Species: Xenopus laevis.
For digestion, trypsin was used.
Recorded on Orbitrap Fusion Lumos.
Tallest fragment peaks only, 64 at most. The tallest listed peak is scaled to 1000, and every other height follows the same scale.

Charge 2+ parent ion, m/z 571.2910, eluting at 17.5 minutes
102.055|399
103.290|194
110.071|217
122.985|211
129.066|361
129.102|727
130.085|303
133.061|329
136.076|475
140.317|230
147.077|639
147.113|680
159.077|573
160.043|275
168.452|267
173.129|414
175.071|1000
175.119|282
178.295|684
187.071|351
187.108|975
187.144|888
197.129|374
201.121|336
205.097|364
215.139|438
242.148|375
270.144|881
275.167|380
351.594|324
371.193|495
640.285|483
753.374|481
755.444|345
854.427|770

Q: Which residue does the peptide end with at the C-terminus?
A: Lysine, written K.

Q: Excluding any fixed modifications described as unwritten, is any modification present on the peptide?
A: Negative.

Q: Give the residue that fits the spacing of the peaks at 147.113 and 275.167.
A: Gap: 128.054 | Match: glutamine (Q) | Residue mass: 128.059

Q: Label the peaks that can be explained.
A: 147.11: y1 +K, 275.17: y2 +Q, 640.29: y5 +SDY, 753.37: y6 +L, 854.43: y7 +T, 175.07: b2 +SS, 129.10: y1-H2O, 130.09: y1-NH3, 270.14: b3-H2O, 371.19: b4-H2O, 147.08: a2, 136.08: immonium Y

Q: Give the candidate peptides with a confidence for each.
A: SSLTLSDYQK
Certainty: 99%

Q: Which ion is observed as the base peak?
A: The signal at m/z 175.071 corresponds to b2, namely the first 2 residues (SS), charge 1+.

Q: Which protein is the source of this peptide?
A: Nucleoporin 88kDa L homeolog (nup88.L, Q4KLQ6), residues 689 to 698; number of other genes with the same peptide: 5.